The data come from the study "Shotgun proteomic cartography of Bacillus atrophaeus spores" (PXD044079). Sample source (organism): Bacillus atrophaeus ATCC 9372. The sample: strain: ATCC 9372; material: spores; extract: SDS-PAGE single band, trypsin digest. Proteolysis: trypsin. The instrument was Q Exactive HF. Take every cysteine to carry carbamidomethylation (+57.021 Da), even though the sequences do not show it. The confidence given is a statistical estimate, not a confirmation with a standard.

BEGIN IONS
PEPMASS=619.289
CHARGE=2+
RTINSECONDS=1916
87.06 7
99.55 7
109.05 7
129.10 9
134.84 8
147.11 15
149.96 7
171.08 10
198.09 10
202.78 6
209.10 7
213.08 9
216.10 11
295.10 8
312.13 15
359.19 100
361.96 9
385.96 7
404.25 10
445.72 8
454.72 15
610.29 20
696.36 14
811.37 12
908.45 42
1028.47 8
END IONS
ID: QSNPDYEGTVK (confident)
Intensity explained: 52%
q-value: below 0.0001
Taxon: Bacillus atrophaeus
Precursor neutral mass: 1236.563 Da
Order not shown by the fragments: Q1-S2, Y6-E7, G8-V10
Fragment matches: 87.06 Imm-N, 129.10 y1-18, 147.11 y1, 198.09 b2-18, 213.08 int PD, 216.10 b2, 312.13 b3-18, 404.25 y4, 445.72 y8-18^2, 454.72 y8^2, 610.29 p-18^2, 696.36 y6, 811.37 y7, 908.45 y8